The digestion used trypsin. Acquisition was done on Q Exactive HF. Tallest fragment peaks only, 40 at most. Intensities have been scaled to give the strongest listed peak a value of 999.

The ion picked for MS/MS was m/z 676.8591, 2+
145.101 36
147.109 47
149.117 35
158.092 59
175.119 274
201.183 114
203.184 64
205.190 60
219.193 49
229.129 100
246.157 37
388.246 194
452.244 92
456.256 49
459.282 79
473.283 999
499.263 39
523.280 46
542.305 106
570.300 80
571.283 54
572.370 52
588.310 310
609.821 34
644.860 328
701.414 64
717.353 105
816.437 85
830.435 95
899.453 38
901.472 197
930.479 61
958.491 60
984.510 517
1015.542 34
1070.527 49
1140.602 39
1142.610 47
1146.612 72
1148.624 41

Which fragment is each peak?
175.119	y1+ +R
246.157	y2+ +A
473.283	y5+ +GGL
588.310	y6+ +N[Deamidated]
717.353	y7+ +E
830.435	y8+ +L
901.472	y9+ +A
452.244	b1+ +[iTRAQ8plex]-M[Oxidation]
523.280	b2+ +A
158.092	y1-NH3+
229.129	y2-NH3+
456.256	y5-NH3+
571.283	y6-NH3+
572.370	b3-CH4SO+
701.414	b4-CH4SO+
816.437	b5-CH4SO+
930.479	b7-CH4SO+
644.860	p-CH4SO++

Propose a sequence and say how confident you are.
[iTRAQ8plex]-M[Oxidation]ALEN[Deamidated]GGLAR - 99%

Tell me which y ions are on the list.
y1, y2, y5, y6, y7, y8 and y9.

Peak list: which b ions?
b1 and b2.

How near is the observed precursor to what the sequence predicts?
Compared with the calculated m/z (676.8609), the error amounts to -2.7 ppm.

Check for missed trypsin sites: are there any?
There are none.